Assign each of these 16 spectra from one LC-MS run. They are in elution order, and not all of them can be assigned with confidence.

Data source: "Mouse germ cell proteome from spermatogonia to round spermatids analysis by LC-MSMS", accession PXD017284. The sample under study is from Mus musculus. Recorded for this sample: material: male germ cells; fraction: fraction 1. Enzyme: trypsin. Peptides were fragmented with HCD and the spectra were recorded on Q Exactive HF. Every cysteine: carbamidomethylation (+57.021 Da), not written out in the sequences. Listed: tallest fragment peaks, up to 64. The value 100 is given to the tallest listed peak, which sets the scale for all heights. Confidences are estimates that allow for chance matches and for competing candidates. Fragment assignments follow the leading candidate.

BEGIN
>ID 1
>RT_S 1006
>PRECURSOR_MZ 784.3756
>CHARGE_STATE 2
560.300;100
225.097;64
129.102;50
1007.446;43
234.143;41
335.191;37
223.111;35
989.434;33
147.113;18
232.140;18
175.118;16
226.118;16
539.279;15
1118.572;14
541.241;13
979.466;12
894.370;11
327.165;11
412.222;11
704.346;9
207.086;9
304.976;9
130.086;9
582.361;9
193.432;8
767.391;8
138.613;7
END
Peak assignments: 147.11 y1 | 234.14 y2 | 335.19 y3 | 560.30 y5 | 1118.57 y11 | 225.10 b2 | 894.37 b9 | 1007.45 b10 | 129.10 y1-H2O | 130.09 y1-NH3 | 207.09 b2-H2O | 989.43 b10-H2O | 226.12 internal PQ | 327.17 internal PQT
Match: HSSHGSDVSLPQTSK as its M+1 isotope - high, 99%
Bonds covered: 7 of 14 | Taxon: Mus musculus | Order taken from the database: H1-S2, S3-H4, G5-S9, P11-Q12

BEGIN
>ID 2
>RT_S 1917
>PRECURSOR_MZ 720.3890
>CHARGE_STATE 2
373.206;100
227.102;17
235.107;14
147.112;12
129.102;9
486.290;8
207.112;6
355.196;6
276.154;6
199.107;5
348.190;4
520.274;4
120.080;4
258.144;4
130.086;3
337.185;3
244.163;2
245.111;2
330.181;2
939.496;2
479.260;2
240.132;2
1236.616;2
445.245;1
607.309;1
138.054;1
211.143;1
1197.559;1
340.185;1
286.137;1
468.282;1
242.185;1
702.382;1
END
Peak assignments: 147.11 y1 | 276.15 y2 | 373.21 y3 | 486.29 y4 | 939.50 y9 | 242.19 b2 | 129.10 y1-H2O | 130.09 y1-NH3 | 258.14 y2-H2O | 355.20 y3-H2O | 468.28 y4-H2O | 199.11 internal EP-CO | 211.14 internal PI | 227.10 internal EP | 340.19 internal IPE
Match: IKEEPGMAPIPEK as its M+1 isotope - fairly high, 90%
Bonds covered: 6 of 12 | Taxon: Mus musculus | Order taken from the database: I1-K2, P5-P9

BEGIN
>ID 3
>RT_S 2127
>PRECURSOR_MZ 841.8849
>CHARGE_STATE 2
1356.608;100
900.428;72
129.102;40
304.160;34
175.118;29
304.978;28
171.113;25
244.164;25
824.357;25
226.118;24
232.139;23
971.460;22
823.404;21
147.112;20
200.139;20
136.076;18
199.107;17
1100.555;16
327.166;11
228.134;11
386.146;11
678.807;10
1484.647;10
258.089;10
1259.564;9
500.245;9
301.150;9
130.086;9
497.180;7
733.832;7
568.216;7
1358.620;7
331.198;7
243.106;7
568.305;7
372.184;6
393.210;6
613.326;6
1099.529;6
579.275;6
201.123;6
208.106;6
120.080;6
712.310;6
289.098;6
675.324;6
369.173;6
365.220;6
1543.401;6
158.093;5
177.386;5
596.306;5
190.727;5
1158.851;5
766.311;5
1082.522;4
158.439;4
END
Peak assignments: 175.12 y1 | 232.14 y2 | 675.32 y5 | 900.43 y7 | 971.46 y8 | 1099.53 y9 | 1259.56 y10 | 1356.61 y11 | 678.81 y11++ | 1484.65 y12 | 199.11 b2 | 327.17 b3 | 712.31 b6 | 158.09 y1-NH3 | 733.83 y12-H2O++ | 766.31 b7-NH3 | 171.11 a2 | 226.12 internal PQ | 258.09 internal PC | 289.10 internal CQ | 386.15 internal QPC
Match: TPQPCQAPQQWEGR - high, 99%
Mass error: -4.7 ppm | Bonds covered: 9 of 13 | Taxon: Mus musculus | Order taken from the database: T1-P2, P8-Q9, Q10-E12

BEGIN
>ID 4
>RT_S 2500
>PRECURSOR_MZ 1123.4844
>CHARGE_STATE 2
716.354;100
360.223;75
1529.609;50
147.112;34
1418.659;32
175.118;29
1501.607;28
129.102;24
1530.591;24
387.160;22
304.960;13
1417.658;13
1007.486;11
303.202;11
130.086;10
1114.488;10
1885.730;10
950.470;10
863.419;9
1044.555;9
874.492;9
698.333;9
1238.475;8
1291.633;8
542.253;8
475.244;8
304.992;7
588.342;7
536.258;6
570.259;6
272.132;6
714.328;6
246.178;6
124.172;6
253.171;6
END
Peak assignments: 147.11 y1 | 246.18 y2 | 303.20 y3 | 360.22 y4 | 475.24 y5 | 716.35 y8 | 863.42 y9 | 950.47 y10 | 1007.49 y11 | 698.33 y15++ | 272.13 b2 | 387.16 b3 | 1238.48 b11 | 1529.61 b14 | 1885.73 b18 | 129.10 y1-H2O | 130.09 y1-NH3 | 1501.61 a14 | 1114.49 p-NH3++
Match: RDDECSSTSSLGSFPGSDGGVK as its M+1 isotope - high, 99%
Bonds covered: 12 of 21 | Taxon: Mus musculus | Order taken from the database: R1-D2, E4-S7, T8-L11, P15-S17

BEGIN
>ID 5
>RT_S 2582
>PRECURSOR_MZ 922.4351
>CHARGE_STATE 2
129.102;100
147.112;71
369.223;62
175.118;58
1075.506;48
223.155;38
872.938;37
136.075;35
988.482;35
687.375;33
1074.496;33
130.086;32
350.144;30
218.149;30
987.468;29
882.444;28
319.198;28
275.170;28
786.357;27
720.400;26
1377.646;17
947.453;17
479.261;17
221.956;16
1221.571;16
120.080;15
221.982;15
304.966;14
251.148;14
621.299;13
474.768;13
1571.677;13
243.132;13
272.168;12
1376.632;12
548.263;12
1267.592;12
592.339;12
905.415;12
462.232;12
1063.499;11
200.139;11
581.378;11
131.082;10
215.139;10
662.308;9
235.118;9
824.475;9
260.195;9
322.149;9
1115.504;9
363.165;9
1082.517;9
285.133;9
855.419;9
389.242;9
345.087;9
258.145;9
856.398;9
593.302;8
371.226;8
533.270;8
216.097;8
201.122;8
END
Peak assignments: 147.11 y1 | 218.15 y2 | 319.20 y3 | 548.26 y5 | 987.47 y9 | 1074.50 y10 | 1221.57 y11 | 621.30 b6 | 129.10 y1-H2O | 130.09 y1-NH3 | 200.14 y2-H2O | 201.12 y2-NH3 | 1063.50 b10-H2O | 131.08 a2 | 593.30 a6 | 350.14 internal PDH | 120.08 imm(F) | 1075.51 y10 isotope
Match: SALPDHFSPENVNDTAK as its M+2 isotope - fairly high, 90%
Bonds covered: 7 of 16 | Taxon: Mus musculus | Order taken from the database: S1-H6, P9-V12, N13-D14

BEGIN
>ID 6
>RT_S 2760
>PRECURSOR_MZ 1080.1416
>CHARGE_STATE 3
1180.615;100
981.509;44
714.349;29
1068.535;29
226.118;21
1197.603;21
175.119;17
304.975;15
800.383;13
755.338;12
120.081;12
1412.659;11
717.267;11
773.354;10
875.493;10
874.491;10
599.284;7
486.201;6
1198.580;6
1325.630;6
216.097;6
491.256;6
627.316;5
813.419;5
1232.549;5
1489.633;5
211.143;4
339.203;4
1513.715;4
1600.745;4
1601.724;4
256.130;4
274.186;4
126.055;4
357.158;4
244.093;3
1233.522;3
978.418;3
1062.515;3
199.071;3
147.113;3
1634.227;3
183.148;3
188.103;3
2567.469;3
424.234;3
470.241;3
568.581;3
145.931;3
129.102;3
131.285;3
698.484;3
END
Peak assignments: 175.12 y1 | 274.19 y2 | 627.32 y5 | 714.35 y6 | 813.42 y7 | 981.51 y9 | 491.26 y9++ | 1068.54 y10 | 1325.63 y12 | 1412.66 y13 | 1513.72 y14 | 1600.75 y15 | 1232.55 y23++ | 211.14 b2 | 339.20 b3 | 470.24 b4 | 599.28 b5 | 773.35 b7 | 755.34 b7-H2O | 183.15 a2 | 188.10 internal SQ-CO | 216.10 internal SQ | 226.12 internal PQ | 244.09 internal QD | 256.13 internal SPA | 357.16 internal PQM | 486.20 internal PQME | 120.08 imm(F)
Match: IPQMESSPN[+0.9840]SSSQDFSTSQESPAVSSHEVR as its M+2 isotope - medium, 65% / IPQMESSPNSSSQ[+0.9840]DFSTSQESPAVSSHEVR as its M+2 isotope - very low, 20%
Taxon: Mus musculus

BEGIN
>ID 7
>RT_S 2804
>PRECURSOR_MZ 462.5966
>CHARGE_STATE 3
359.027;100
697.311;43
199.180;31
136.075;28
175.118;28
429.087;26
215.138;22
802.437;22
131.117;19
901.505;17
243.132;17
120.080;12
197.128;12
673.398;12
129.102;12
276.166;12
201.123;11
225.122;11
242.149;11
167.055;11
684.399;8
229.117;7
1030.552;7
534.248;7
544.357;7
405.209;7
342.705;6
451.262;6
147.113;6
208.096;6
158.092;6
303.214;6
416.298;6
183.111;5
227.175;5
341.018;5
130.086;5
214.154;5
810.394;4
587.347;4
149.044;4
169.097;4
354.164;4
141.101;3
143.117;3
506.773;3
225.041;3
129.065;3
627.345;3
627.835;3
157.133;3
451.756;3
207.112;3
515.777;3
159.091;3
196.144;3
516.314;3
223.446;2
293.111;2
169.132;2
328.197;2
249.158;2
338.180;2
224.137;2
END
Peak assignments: 175.12 y1 | 303.21 y2 | 416.30 y3 | 544.36 y4 | 673.40 y5 | 802.44 y6 | 901.51 y7 | 451.26 y7++ | 1030.55 y8 | 515.78 y8++ | 242.15 b2 | 158.09 y1-NH3 | 328.20 y5-H2O++ | 506.77 y8-H2O++ | 627.35 y10-H2O++ | 627.84 y10-NH3++ | 224.14 b2-H2O | 225.12 b2-NH3 | 214.15 a2
Match: LQLEVEEQLKR as its M+1 isotope - high, 99%
Bonds covered: 9 of 10 | Taxon: Mus musculus | Order taken from the database: L1-Q2

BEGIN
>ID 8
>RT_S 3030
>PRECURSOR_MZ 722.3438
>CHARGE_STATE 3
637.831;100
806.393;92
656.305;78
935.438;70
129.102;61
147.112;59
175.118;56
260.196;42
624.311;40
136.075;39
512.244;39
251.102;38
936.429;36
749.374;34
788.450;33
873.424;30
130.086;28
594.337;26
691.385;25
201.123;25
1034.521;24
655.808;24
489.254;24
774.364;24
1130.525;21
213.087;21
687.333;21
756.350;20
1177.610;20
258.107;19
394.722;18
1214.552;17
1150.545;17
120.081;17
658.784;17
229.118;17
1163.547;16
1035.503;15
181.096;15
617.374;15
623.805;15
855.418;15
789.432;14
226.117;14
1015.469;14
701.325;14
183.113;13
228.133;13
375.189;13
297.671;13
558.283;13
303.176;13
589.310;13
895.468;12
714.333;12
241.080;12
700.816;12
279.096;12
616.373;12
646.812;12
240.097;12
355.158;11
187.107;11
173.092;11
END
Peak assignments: 175.12 y1 | 303.18 y2 | 489.25 y3 | 749.37 y5 | 375.19 y5++ | 806.39 y6 | 935.44 y7 | 1034.52 y8 | 1163.55 y9 | 558.28 b5 | 687.33 b6 | 774.36 b7 | 873.42 b8 | 1130.53 b10 | 756.35 b7-H2O | 855.42 b8-H2O | 136.08 imm(Y)
Match: KSQDVESVQEVEGPYWQR as its M+1 isotope - high, 99%
Bonds covered: 12 of 17 | Taxon: Mus musculus | Order taken from the database: K1-V5, P14-Y15

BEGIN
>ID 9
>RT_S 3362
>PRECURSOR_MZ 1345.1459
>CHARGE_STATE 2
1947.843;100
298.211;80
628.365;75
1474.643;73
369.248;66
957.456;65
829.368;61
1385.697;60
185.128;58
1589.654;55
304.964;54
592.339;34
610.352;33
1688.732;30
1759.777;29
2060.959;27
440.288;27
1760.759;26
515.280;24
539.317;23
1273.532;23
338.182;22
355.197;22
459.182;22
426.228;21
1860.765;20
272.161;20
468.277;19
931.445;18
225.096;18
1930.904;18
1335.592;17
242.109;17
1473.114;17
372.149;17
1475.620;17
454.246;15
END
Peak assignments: 372.15 y3 | 459.18 y4 | 829.37 y8 | 957.46 y9 | 1474.64 y15 | 1589.65 y16 | 1688.73 y17 | 1759.78 y18 | 1947.84 y20 | 185.13 b2 | 298.21 b3 | 369.25 b4 | 628.37 b7 | 539.32 b6-H2O | 610.35 b7-H2O | 225.10 internal SH | 272.16 internal LAS
Match: ALLASTAISTAVDNSGSGDKPSSVSHSE as its M+1 isotope - fairly high, 90%
Bonds covered: 13 of 27 | Taxon: Mus musculus | Order taken from the database: A1-L2, S5-A7, S9-T10, N14-D19, P21-V24, H26-E28

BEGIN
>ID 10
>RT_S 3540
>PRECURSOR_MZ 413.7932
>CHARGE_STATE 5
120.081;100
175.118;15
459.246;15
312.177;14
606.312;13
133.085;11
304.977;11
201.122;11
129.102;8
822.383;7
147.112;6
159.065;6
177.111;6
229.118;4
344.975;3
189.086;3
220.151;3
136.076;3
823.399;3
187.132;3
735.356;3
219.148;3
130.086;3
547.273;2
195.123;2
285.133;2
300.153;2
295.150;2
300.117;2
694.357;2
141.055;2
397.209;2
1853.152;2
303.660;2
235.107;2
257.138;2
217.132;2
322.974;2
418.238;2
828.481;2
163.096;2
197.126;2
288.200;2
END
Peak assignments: 175.12 y1 | 312.18 y2 | 459.25 y3 | 606.31 y4 | 303.66 y4++ | 735.36 y5 | 822.38 y6 | 295.15 y2-NH3 | 219.15 a2 | 201.12 internal LS | 229.12 internal DL | 257.14 internal FH-CO | 285.13 internal FH | 120.08 imm(F)
Match: VFDEHKEEDLSEFFHR as its M+1 isotope - fairly high, 90%
Bonds covered: 6 of 15 | Taxon: Mus musculus | Order taken from the database: V1-L10

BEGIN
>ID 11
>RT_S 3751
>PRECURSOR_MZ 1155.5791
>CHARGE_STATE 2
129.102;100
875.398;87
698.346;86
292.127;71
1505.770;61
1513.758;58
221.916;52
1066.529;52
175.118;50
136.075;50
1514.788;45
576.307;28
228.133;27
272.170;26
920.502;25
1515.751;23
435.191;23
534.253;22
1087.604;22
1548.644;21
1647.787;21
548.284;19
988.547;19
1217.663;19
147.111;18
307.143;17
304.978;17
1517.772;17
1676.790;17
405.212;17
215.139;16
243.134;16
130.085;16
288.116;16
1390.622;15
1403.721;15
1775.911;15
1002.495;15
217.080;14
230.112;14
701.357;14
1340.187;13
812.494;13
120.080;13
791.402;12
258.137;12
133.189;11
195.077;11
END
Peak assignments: 175.12 y1 | 576.31 y5 | 1087.60 y10 | 1517.77 y14 | 292.13 b2 | 405.21 b3 | 534.25 b4 | 136.08 imm(Y)
Match: YQLEKEDSVEVLAIDNTSVR as its M+2 isotope - fairly high, 90%
Bonds covered: 7 of 19 | Taxon: Mus musculus | Order taken from the database: Y1-Q2, K5-E6, D7-E10, V11-D15, N16-V19

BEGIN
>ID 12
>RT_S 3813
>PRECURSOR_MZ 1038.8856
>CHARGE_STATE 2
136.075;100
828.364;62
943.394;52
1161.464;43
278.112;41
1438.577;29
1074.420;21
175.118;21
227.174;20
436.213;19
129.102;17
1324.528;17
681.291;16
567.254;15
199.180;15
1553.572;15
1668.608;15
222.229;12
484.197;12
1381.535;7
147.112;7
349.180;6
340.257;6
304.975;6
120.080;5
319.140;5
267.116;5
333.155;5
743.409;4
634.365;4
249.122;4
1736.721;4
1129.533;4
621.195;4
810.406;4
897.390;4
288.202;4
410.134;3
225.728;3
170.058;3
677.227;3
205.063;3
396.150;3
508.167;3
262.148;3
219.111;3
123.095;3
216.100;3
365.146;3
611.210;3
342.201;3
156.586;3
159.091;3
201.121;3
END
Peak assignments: 175.12 y1 | 262.15 y2 | 349.18 y3 | 436.21 y4 | 567.25 y5 | 681.29 y6 | 828.36 y7 | 943.39 y8 | 1074.42 y9 | 1161.46 y10 | 1324.53 y11 | 1381.54 y12 | 1438.58 y13 | 1553.57 y14 | 1668.61 y15 | 278.11 b3 | 621.20 b6-H2O | 365.15 internal GGYS | 410.13 internal YMD | 120.08 imm(F) | 136.08 imm(Y)
Match: GGYMDDGGYSMN[+0.9840]FNMSSSR - high, 99%
Mass error: -4.5 ppm | Bonds covered: 16 of 18 | Order taken from the database: G1-Y3

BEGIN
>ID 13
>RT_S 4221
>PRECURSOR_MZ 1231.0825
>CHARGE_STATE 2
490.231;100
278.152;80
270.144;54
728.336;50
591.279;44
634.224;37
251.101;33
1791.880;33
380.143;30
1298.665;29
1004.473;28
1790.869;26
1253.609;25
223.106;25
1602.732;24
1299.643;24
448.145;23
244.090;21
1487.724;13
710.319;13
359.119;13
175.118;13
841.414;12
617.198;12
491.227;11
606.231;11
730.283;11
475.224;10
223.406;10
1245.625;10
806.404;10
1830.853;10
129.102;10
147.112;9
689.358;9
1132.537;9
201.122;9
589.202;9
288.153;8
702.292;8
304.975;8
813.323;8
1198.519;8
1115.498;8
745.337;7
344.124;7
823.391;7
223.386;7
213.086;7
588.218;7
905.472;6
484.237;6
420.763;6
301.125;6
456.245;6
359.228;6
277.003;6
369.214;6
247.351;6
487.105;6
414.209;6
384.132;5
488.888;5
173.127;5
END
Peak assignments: 147.11 y1 | 278.15 y2 | 490.23 y4 | 591.28 y5 | 728.34 y6 | 841.41 y7 | 1004.47 y8 | 1132.54 y9 | 1245.63 y10 | 1487.72 y12 | 1602.73 y13 | 1830.85 y15 | 201.12 b2 | 288.15 b3 | 745.34 b7 | 129.10 y1-H2O | 710.32 y6-H2O | 270.14 b3-H2O | 369.21 b4-H2O | 484.24 b5-NH3 | 1198.52 b11-NH3 | 173.13 a2 | 213.09 internal PD | 244.09 internal NE | 344.12 internal PDM | 359.12 internal NED | 414.21 internal YLH
Match: LSSVNEDLDNQLQYLHTPDMK as its M+1 isotope - high, 99%
Bonds covered: 15 of 20 | Taxon: Mus musculus | Order taken from the database: L1-S2, V4-E6, N10-Q11, P18-D19

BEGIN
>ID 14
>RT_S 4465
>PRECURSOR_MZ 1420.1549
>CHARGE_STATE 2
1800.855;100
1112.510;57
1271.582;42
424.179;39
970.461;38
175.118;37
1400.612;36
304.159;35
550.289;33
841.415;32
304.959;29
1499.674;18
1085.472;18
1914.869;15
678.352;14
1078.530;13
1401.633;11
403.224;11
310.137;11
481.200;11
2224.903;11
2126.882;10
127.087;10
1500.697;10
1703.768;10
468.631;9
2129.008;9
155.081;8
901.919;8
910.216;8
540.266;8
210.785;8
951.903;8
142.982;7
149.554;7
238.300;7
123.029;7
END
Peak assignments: 175.12 y1 | 304.16 y2 | 403.22 y3 | 550.29 y4 | 678.35 y5 | 841.42 y6 | 970.46 y7 | 1085.47 y8 | 1271.58 y10 | 1400.61 y11 | 1499.67 y12 | 1703.77 y14 | 1800.86 y15 | 1914.87 y16 | 1112.51 y19++ | 540.27 b5-H2O | 127.09 internal GP-CO | 155.08 internal GP | 310.14 internal PPD | 424.18 internal PPDN | 481.20 internal PDNPG
Match: LSQTQGPPDNPGFVESVDEYQFVER as its M+1 isotope - high, 98%
Bonds covered: 15 of 24 | Taxon: Mus musculus | Order taken from the database: L1-G6, P7-D9, G12-F13, S16-V17

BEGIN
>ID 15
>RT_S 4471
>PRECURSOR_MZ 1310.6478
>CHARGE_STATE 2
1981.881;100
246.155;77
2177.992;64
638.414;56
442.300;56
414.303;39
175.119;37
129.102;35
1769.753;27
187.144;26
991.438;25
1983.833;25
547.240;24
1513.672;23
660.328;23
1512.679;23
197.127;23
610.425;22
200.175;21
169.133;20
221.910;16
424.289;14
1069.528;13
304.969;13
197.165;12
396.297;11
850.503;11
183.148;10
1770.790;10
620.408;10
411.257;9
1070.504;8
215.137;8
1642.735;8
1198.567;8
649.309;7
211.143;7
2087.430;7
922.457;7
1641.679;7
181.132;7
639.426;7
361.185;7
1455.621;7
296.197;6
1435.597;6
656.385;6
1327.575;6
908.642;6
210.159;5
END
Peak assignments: 175.12 y1 | 246.16 y2 | 361.19 y3 | 547.24 y5 | 660.33 y6 | 922.46 y8 | 1069.53 y9 | 1198.57 y10 | 1512.68 y13 | 1981.88 y17 | 991.44 y17++ | 2177.99 y19 | 442.30 b4 | 638.41 b6 | 850.50 b8 | 210.16 b2-H2O | 211.14 b2-NH3 | 424.29 b4-H2O | 620.41 b6-H2O | 200.18 a2 | 414.30 a4 | 610.43 a6 | 169.13 internal PV-CO | 187.14 internal TL-CO | 197.13 internal PV | 215.14 internal TL | 411.26 internal VTLP | 1513.67 y13 isotope
Match: KVTLPVPDQEGQEEFYVLGEDAR as its M+1 isotope - high, 99%
Bonds covered: 12 of 22 | Taxon: Mus musculus | Order taken from the database: K1-L4, P5-V6, P7-D8, Q9-E10, G11-E13, Y16-V17, G19-E20

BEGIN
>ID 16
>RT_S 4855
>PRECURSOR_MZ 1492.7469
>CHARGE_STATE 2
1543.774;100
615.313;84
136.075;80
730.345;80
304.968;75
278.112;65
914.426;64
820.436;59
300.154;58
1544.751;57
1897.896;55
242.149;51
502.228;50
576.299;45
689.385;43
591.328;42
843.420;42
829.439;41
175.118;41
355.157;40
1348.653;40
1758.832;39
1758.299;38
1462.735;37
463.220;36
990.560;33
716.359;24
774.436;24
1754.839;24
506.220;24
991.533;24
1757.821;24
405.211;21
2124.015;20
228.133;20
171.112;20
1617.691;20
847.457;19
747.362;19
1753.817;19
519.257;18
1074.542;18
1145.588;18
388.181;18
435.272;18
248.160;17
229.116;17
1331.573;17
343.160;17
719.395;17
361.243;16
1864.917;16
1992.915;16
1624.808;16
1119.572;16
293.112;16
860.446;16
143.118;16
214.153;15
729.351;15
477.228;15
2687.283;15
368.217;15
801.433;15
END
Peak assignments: 248.16 y2 | 361.24 y3 | 591.33 y5 | 719.40 y6 | 820.44 y7 | 990.56 y9 | 1119.57 y10 | 1348.65 y12 | 1624.81 y14 | 1753.82 y15 | 242.15 b2 | 405.21 b3 | 519.26 b4 | 747.36 b6 | 860.45 b7 | 1992.92 b16 | 1864.92 y16-NH3 | 388.18 b3-NH3 | 502.23 b4-NH3 | 615.31 b5-NH3 | 729.35 b6-H2O | 730.35 b6-NH3 | 843.42 b7-NH3 | 214.15 a2 | 300.15 internal EGL | 343.16 internal NLD | 506.22 internal YNLD | 136.08 imm(Y)
Match: QLYNLDIIQQEYINDEGLTQTELTK as its M+2 isotope - fairly high, 85% / QLYNLDIIQ[+0.9840]QEYINDEGLTQTELTK as its M+1 isotope - very low, 5% / QLYNLDIIQQ[+0.9840]EYINDEGLTQTELTK as its M+1 isotope - very low, 5%
The 1 Da shift has two readings: isotope or deamidation.
Bonds covered: 15 of 24 | Taxon: Mus musculus | Order taken from the database: Q1-L2, L5-D6, I8-Q10, Y12-I13, N14-D15, G17-L18, T21-E22, T24-K25